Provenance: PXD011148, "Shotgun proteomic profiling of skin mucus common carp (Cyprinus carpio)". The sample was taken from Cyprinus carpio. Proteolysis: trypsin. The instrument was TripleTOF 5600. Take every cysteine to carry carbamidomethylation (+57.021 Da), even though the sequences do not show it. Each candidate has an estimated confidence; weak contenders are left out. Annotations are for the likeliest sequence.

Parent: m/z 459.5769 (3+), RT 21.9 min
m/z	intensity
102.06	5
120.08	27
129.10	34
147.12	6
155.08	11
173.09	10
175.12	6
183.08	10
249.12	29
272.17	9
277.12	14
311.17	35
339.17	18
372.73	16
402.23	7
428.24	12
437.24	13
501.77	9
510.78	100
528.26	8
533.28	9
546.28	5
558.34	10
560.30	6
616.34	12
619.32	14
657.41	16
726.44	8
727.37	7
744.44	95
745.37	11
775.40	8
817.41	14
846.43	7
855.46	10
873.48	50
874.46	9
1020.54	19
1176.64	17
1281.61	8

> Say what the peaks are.
y(1) = 147.12, y(4) = 402.23, y(5) = 558.34, y(6) = 657.41, y(7) = 744.44, y(7)++ = 372.73, y(8) = 873.48, y(8)++ = 437.24, y(9) = 1020.54, y(9)++ = 510.78, y(10)++ = 560.30, y(11) = 1176.64, y(1)-H2O = 129.10, y(7)-H2O = 726.44, y(8)-H2O = 855.46, y(8)-H2O++ = 428.24, y(9)-H2O++ = 501.77, b(2)-H2O = 183.08, b(4)-H2O = 339.17, b(10)-NH3++ = 528.26, a(2) = 173.09, internal-FE-CO = 249.12, internal-FE = 277.12, imm F = 120.08

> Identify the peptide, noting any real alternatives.
EAGVFESVRPTGK
Conf.: high

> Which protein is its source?
Cytochrome c oxidase subunit 6C (Q71SZ8), residues 64 to 76; number of other genes with the same peptide: 4.